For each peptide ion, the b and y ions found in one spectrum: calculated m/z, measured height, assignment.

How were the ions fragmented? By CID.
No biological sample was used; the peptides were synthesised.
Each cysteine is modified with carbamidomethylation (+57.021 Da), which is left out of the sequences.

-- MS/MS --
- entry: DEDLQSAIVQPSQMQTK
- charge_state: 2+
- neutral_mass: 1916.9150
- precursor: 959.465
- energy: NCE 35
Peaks
360.104 <30> <b3>, 376.219 <10> <y3>,
473.188 <40> <b4>, 507.260 <30> <y4>,
601.246 <30> <b5>, 688.278 <40> <b6>,
722.350 <20> <y6>, 723.375 <30> <y13(2+)>,
759.316 <110> <b7>, 779.917 <20> <y14(2+)>,
819.403 <1000> <y7>, 837.430 <20> <y15(2+)>,
872.400 <290> <b8>, 901.951 <20> <y16(2+)>,
947.461 <420> <y8>, 971.468 <170> <b9>,
1046.530 <320> <y9>, 1099.527 <350> <b10>,
1159.614 <200> <y10>, 1230.651 <50> <y11>,
1317.683 <80> <y12>, 1411.670 <20> <b13>,
1445.742 <20> <y13>, 1542.710 <10> <b14>,
1670.769 <20> <b15>, 1771.817 <10> <b16>

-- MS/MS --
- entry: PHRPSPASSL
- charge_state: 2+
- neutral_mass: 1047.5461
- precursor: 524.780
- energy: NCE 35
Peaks
219.134 <210> <y2>, 235.119 <190> <b2>,
288.156 <60> <b5(2+)>, 306.166 <40> <y3>,
336.682 <10> <b6(2+)>, 372.201 <190> <b7(2+)>,
377.203 <10> <y4>, 391.220 <560> <b3>,
407.725 <30> <y8(2+)>, 415.717 <660> <b8(2+)>,
459.233 <1000> <b9(2+)>, 474.256 <350> <y5>,
476.254 <460> <y9(2+)>, 488.273 <30> <b4>,
575.305 <250> <b5>, 658.341 <500> <y7>,
672.358 <10> <b6>, 743.395 <270> <b7>,
814.442 <360> <y8>, 830.427 <150> <b8>,
917.459 <60> <b9>, 951.501 <30> <y9>

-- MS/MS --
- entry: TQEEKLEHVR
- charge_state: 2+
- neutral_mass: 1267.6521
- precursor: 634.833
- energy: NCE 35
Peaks
230.114 <370> <b2>, 274.187 <110> <y2>,
359.156 <220> <b3>, 391.238 <80> <y6(2+)>,
411.246 <640> <y3>, 455.759 <70> <y7(2+)>,
488.199 <290> <b4>, 498.243 <30> <b8(2+)>,
520.280 <240> <y8(2+)>, 540.289 <840> <y4>,
547.777 <20> <b9(2+)>, 584.309 <110> <y9(2+)>,
616.294 <220> <b5>, 653.373 <1000> <y5>,
729.378 <290> <b6>, 781.468 <780> <y6>,
858.420 <280> <b7>, 910.510 <640> <y7>,
995.479 <130> <b8>, 1039.553 <870> <y8>,
1094.548 <300> <b9>